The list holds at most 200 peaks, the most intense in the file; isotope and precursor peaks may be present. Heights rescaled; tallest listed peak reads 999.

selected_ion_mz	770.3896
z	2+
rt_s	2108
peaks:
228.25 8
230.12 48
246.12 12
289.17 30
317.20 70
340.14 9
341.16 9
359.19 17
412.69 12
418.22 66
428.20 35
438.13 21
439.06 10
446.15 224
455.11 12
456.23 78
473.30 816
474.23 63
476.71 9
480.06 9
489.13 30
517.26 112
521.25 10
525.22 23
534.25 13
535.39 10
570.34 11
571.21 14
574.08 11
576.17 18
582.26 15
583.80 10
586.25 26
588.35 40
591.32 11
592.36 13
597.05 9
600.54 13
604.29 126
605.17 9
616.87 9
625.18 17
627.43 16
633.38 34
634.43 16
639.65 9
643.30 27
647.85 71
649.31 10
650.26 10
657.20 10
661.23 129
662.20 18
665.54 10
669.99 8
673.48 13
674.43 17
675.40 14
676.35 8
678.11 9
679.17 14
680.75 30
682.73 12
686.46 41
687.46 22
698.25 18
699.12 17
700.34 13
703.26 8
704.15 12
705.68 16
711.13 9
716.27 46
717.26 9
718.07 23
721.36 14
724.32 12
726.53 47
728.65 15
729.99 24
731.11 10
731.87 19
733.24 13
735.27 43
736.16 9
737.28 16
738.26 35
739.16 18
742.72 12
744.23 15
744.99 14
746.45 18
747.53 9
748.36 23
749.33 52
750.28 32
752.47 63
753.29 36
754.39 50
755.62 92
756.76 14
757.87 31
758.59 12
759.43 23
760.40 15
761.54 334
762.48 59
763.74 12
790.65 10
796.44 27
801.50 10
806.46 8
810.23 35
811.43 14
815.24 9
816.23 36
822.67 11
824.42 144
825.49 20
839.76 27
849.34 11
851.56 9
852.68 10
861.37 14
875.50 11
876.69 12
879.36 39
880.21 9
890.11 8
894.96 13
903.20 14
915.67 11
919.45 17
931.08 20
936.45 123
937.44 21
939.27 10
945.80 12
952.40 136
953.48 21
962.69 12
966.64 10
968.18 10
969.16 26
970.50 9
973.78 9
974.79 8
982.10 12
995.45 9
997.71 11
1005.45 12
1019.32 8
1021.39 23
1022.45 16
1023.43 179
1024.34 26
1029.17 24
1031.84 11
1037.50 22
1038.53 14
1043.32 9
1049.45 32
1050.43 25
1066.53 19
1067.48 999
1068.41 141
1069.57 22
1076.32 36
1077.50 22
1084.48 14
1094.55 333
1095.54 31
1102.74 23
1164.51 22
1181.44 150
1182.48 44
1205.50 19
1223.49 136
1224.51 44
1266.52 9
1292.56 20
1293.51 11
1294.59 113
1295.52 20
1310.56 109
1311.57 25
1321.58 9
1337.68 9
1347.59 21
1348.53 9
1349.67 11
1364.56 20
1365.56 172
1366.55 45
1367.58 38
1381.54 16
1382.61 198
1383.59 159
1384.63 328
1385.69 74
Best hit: [+229.1629]-SEASGYQDNIAR
Match probability: 99%
Chemical formula: C61[13C]4H103N18[15N]O24; Calculated mass: 1538.7528 Da; Mass error: +7.7 ppm; Termini: one end was not made by the enzyme
Marked peaks: a1 (289.17), b1 (317.20), a2 (418.22), b2-H2O (428.20), b2 (446.15), y4-NH3 (456.23), y4 (473.30), y4 iso1 (474.23), b3 (517.26), b4-H2O (586.25), y5 (588.35), b4 (604.29), b4 iso1 (605.17), a5 (633.38), b5-H2O (643.30), b5 (661.23), b5 iso1 (662.20), y6 (716.27), y6 iso1 (717.26), precursor-H2O 2+ (761.54), b6 (824.42), b6 iso1 (825.49), y7 (879.36), y7 iso1 (880.21), y8 (936.45), y8 iso1 (937.44), b7 (952.40), b7 iso1 (953.48), y9 (1023.43), y9 iso1 (1024.34), b8-H2O (1049.45), b8 (1067.48), b8 iso1 (1068.41), y10 (1094.55), y10 iso1 (1095.54), b9-NH3 (1164.51), b9 (1181.44), b9 iso1 (1182.48), y11 (1223.49), y11 iso1 (1224.51), b10 (1294.59), b10 iso1 (1295.52), b11-H2O (1347.59), b11-H2O iso1 (1348.53), b11 (1365.56), b11 iso1 (1366.55)

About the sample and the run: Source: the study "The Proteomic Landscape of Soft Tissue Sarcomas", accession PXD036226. Source species: Homo sapiens. Sample details: material: formalin-fixed paraffin-embedded tumour tissue; clinical group: soft tissue sarcoma; mixed: 10 sarcoma patient samples plus pooled reference; fraction: high-pH fraction 05. Digestion enzyme: trypsin. Peptides were fragmented with CID and the spectra were recorded on Orbitrap Fusion Lumos. Fragments were measured at unit resolution, so match them within 0.5 m/z.